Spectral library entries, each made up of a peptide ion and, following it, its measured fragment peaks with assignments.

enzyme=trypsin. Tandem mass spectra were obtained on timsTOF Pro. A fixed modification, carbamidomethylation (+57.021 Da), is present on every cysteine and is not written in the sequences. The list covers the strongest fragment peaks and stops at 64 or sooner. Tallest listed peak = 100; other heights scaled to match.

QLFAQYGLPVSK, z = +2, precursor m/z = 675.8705
(233.167 | 4)
(242.154 | 6) [b2]
(261.158 | 5) [internal LF]
(372.193 | 16) [b3-NH3]
(373.392 | 6)
(389.217 | 9) [b3]
(430.263 | 27) [y4]
(433.281 | 5)
(437.745 | 4)
(443.224 | 10) [b4-NH3]
(446.232 | 4)
(453.207 | 6)
(460.256 | 5) [b4]
(493.208 | 5)
(499.261 | 12)
(503.655 | 4)
(516.246 | 5)
(540.330 | 5)
(543.284 | 9)
(543.355 | 11) [y5]
(561.582 | 5)
(570.302 | 5) [b5-H2O]
(578.291 | 4)
(588.311 | 7) [b5]
(600.366 | 41) [y6]
(605.306 | 5)
(630.343 | 7)
(652.341 | 4)
(658.863 | 12)
(659.299 | 4)
(667.366 | 7) [precursor-NH3 2+]
(670.431 | 4)
(713.385 | 5)
(727.373 | 5)
(733.360 | 20) [b6-H2O]
(734.339 | 7) [b6-NH3]
(752.373 | 9)
(763.431 | 51) [y7]
(766.458 | 4)
(790.373 | 13) [b7-H2O]
(792.379 | 14)
(820.417 | 4)
(835.415 | 4)
(847.401 | 7)
(851.396 | 5)
(874.460 | 18) [y8-NH3]
(891.487 | 26) [y8]
(893.490 | 6)
(903.465 | 7) [b8-H2O]
(904.460 | 19) [b8-NH3]
(905.479 | 6)
(921.478 | 7) [b8]
(923.487 | 4)
(945.480 | 10)
(960.495 | 5)
(962.525 | 43) [y9]
(1091.571 | 5) [y10-H2O]
(1109.589 | 59) [y10]
(1125.494 | 6)
(1204.635 | 7) [b11]
(1207.661 | 4)
(1222.670 | 5) [y11]
(1233.662 | 6)
(1332.715 | 100)
Est. probability: 99%

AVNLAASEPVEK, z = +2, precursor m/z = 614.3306
(228.133 | 9) [internal NL]
(240.128 | 6)
(282.144 | 9)
(285.158 | 7) [b3]
(299.170 | 13) [internal NLA]
(311.170 | 16)
(325.223 | 4)
(356.225 | 11)
(364.154 | 8)
(370.208 | 9) [internal NLAA]
(372.247 | 5)
(398.241 | 16) [b4]
(403.239 | 5)
(414.158 | 8)
(443.244 | 9)
(443.648 | 5)
(457.243 | 10)
(464.683 | 7)
(469.267 | 15) [b5]
(472.274 | 39) [y4]
(480.214 | 7)
(488.648 | 6)
(503.653 | 22)
(505.644 | 34)
(509.655 | 20)
(514.643 | 7)
(520.766 | 10) [y10-NH3 2+]
(527.061 | 6)
(528.679 | 9)
(537.259 | 6)
(537.638 | 11)
(539.280 | 9)
(542.243 | 7)
(545.607 | 5)
(551.635 | 6)
(555.696 | 14)
(557.322 | 11)
(569.252 | 7)
(584.286 | 7) [y5-NH3]
(601.311 | 9) [y5]
(605.814 | 7) [precursor-NH3 2+]
(622.178 | 6)
(667.338 | 7)
(688.344 | 38) [y6]
(690.628 | 6)
(743.387 | 6)
(759.382 | 90) [y7]
(761.394 | 7)
(793.373 | 12)
(810.333 | 9)
(812.414 | 11) [y8-H2O]
(822.390 | 9)
(830.419 | 100) [y8]
(832.430 | 6)
(871.375 | 4)
(898.521 | 6)
(942.423 | 5)
(943.499 | 34) [y9]
(967.381 | 9)
(968.467 | 7)
(1000.530 | 11)
(1057.544 | 43) [y10]
(1071.492 | 11)
(1158.590 | 7)
Est. probability: 99%